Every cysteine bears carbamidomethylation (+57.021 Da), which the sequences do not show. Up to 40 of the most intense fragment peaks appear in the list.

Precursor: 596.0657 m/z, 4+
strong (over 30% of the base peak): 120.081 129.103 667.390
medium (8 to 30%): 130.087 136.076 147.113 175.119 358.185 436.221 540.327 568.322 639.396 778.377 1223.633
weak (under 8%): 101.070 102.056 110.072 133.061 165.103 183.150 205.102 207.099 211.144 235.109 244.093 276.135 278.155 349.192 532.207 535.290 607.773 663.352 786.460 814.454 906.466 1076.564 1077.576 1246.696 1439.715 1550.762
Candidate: NSRPLVFQTDFGLKDGAVSAMK
Match confidence: 0.99
Formula: C105H169N29O32S
Precursor mass error: +5.4 ppm
Explained intensity: 85%
Bond coverage: 15 of 21
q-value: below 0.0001
Protein: DNA-directed RNA polymerase subunit delta (HMPREF9195_01507, A0AA87NLR2)
Protein positions: 30-51
Order not shown by the fragments: N1-R3, P4-L5, T9-D10, G12-L13, G16-A17
What each peak is: y1 at 147.113; y2 at 278.155; y3 at 349.192; y4 at 436.221; y5 at 535.290; y7 at 663.352; y8 at 778.377; y9 at 906.466; y11 at 1076.564; y12 at 1223.633; y14 at 1439.715; b3 at 358.185; b5 at 568.322; b6 at 667.390; b7 at 814.454; y1-H2O at 129.103; y1-NH3 at 130.087; y15-NH3 at 1550.762; a5 at 540.327; a6 at 639.396; a7 at 786.460; PL-CO internal at 183.150; PL internal at 211.144; DGA internal at 244.093; FQ internal at 276.135; Q immonium at 101.070; F immonium at 120.081; y11+i at 1077.576

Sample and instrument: Sample conditions: material: cell pellet. Protein digestion was performed with trypsin. The instrument in this experiment was Q Exactive.